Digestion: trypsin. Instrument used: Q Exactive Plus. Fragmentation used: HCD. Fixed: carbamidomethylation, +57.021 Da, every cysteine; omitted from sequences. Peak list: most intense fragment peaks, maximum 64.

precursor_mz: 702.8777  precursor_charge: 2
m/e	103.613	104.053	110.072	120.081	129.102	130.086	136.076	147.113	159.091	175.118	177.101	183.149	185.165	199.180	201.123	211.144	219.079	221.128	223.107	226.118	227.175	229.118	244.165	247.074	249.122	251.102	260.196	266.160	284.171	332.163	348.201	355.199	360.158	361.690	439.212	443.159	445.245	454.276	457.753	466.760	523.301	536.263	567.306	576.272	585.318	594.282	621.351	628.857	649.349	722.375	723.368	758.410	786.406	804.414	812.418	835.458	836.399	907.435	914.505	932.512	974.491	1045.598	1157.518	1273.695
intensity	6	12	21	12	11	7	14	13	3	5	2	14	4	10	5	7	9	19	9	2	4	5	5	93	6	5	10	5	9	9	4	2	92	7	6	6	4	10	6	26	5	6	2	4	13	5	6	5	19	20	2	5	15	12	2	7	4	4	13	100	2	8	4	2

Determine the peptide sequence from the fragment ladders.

The 2+ precursor at m/z 702.8777 corresponds to a neutral mass of 1403.741 Da.

y series from the C-terminal end, starting value H2O + H+ (19.018):
y1 147.113: +128.095 = K
y2 284.171: +137.058 = H
y4 454.276: +170.105 = a gap, perhaps A + V, or G + L/I
y5 585.318: +131.042 = M
y6 722.375: +137.057 = H
y7 835.458: +113.083 = L/I
y8 932.512: +97.054 = P
y9 1045.598: +113.086 = L/I
y11 1273.695: +228.097 = a gap, perhaps D + L/I, or E + V, or M + P, or N + N
Subtract the last y ion from the whole peptide (MH+): 131.05 = M

Start at 1.007 (a proton) and follow the b series from the N-terminus:
b2 247.074: +246.067 = a gap, perhaps D + M
b3 360.158: +113.084 = L/I

The complement of y 1273.695 lies 115.01 from b 247.074: D

Together the steps give MDLLPLHM[gap 170.105]HK, with each open stretch written as its mass. Each L may be isoleucine.

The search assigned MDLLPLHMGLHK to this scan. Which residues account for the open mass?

170.105 = GL (calculated 170.106)
The peptide's calculated mass is 1403.742 Da.

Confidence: 0.99
Peak labels: 147.113 y1; 284.171 y2; 454.276 y4; 585.318 y5; 722.375 y6; 361.690 y6++; 835.458 y7; 932.512 y8; 466.760 y8++; 1045.598 y9; 523.301 y9++; 1273.695 y11; 247.074 b2; 360.158 b3; 129.102 y1-H2O; 130.086 y1-NH3; 266.160 y2-H2O; 219.079 a2; 332.163 a3; 183.149 internal LP-CO; 199.180 internal LL-CO; 201.123 internal DL-CO; 211.144 internal LP; 227.175 internal LL; 229.118 internal DL; 348.201 internal PLH; 439.212 internal LHMG; 536.263 internal PLHMG; 649.349 internal PLHMGL; 104.053 imm M; 110.072 imm H